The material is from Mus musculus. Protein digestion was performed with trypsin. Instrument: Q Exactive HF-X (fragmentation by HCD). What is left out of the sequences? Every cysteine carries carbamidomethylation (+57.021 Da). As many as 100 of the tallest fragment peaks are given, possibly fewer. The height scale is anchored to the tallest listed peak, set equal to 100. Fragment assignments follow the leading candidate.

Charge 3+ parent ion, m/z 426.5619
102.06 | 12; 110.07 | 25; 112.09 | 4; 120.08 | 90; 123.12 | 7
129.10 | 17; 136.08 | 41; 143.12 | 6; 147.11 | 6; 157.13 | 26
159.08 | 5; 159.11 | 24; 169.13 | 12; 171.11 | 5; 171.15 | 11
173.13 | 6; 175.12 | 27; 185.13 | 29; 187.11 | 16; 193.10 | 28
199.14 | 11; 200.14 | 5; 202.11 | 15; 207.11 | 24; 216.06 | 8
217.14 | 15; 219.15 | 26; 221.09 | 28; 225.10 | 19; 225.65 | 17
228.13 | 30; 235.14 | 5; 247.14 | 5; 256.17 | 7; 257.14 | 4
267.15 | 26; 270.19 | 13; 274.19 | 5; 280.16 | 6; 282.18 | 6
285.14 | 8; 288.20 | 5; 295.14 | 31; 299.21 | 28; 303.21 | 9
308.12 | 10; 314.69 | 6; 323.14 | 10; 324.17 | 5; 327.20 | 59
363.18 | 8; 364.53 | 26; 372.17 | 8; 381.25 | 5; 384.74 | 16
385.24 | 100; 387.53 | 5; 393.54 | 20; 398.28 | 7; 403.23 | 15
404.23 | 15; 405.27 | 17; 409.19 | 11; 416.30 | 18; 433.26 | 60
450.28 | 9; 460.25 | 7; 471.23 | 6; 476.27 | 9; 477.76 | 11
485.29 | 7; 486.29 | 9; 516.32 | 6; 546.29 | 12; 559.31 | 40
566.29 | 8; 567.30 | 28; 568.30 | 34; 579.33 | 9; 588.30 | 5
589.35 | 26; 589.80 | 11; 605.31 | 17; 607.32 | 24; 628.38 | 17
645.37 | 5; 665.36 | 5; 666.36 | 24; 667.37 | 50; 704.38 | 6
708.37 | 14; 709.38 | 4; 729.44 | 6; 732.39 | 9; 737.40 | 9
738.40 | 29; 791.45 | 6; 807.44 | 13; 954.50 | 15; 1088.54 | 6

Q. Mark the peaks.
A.
175.12 y1+
303.21 y2+
450.28 y3+
225.65 y3++
579.33 y4+
708.37 y5+
807.44 y6+
954.50 y7+
477.76 y7++
546.29 y8++
364.53 y8+++
589.80 y9++
393.54 y9+++
187.11 b2+
324.17 b3+
471.23 b4+
433.26 y3-NH3+
159.11 a2+
372.17 int(SHF)
102.06 E immonium
110.07 H immonium
112.09 R-NH3 immonium
120.08 F immonium

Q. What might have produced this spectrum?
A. VSHFVEEFKR
Confidence: firm, 99%
Also possible: n/a